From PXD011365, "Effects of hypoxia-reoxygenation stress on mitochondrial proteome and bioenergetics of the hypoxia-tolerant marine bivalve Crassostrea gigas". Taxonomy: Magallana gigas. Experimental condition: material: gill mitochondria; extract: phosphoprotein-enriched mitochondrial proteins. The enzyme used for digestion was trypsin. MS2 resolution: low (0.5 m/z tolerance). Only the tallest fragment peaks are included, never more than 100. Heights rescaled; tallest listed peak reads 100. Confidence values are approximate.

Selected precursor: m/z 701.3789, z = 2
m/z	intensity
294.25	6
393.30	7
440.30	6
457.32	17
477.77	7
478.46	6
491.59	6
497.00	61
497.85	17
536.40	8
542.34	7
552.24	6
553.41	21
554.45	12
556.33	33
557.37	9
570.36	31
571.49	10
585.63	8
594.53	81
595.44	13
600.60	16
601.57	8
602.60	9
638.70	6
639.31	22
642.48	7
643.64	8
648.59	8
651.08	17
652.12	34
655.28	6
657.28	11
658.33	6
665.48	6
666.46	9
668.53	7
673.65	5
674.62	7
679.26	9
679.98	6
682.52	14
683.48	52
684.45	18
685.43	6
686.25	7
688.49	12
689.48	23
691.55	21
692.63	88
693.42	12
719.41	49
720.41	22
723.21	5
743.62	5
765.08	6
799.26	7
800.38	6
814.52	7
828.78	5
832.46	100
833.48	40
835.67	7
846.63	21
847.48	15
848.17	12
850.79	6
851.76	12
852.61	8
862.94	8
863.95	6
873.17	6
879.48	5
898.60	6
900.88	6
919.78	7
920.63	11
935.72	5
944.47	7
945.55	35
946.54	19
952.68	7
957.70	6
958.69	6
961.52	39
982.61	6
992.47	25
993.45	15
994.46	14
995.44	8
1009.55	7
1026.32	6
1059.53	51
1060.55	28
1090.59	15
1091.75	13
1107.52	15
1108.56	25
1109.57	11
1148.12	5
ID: VDKNILYYFAR
Confidence in the match: secure
Mods: none; Formula: C67H100N16O17; Monoisotopic mass: 1400.7452 Da; Mass error: -1.4 ppm; Intensity explained: 53%; Bond coverage: 8 of 10; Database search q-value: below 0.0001; Observed mass: 1400.743 Da
Peak annotations: y_3 = 393.30, b_4-NH3 = 440.30, b_4 = 457.32, a_5 = 542.34, b_5-NH3 = 553.41, y_4 = 556.33, y_4 isotope = 557.37, b_5 = 570.36, b_5 isotope = 571.49, y_9++ = 594.53, y_10++ = 652.12, b_6-H2O = 665.48, b_6-NH3 = 666.46, b_6 = 683.48, b_6 isotope = 684.45, prec-H2O++ = 692.63, y_5 = 719.41, y_5 isotope = 720.41, y_6 = 832.46, y_6 isotope = 833.48, b_7 = 846.63, y_7 = 945.55, y_7 isotope = 946.54, b_8-NH3 = 992.47, b_8-NH3 isotope = 993.45, b_8 = 1009.55, y_8 = 1059.53, y_8 isotope = 1060.55